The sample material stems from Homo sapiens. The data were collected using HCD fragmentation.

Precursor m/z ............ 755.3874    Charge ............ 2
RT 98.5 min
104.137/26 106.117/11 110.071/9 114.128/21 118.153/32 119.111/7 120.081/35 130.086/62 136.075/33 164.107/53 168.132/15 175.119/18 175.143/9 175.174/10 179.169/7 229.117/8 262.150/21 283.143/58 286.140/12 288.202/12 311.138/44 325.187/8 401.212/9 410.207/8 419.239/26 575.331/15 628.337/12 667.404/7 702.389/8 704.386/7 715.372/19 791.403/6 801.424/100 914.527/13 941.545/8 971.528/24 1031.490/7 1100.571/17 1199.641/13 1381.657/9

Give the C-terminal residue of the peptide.
Arginine (R)

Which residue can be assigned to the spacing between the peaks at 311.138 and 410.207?
Gap: 99.069 | Match: valine (V) | Residue mass: 99.068

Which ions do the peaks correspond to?
imm. F 120.08, imm. Y 136.08, y1 175.12, internal VE 229.12, a2 283.14, internal VEG 286.14, b2 311.14, y7^2 401.21, b3 410.21, y3 419.24, y5 575.33, y7 801.42, y9 971.53, y10 1100.57, y11 1199.64

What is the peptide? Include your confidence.
FYVEGLPEGVPFR (almost certain)

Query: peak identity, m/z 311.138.
The peak at m/z 311.138 belongs to b2, i.e. the first 2 residues (FY), charge 1+.

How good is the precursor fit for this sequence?
The mass error is -4.0 ppm, as the calculated m/z is 755.3905.

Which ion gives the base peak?
That peak, m/z 801.424, is y7: the last 7 residues (PEGVPFR), charge 1+.

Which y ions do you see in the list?
y1, y3, y5, y7, y9, y10 and y11.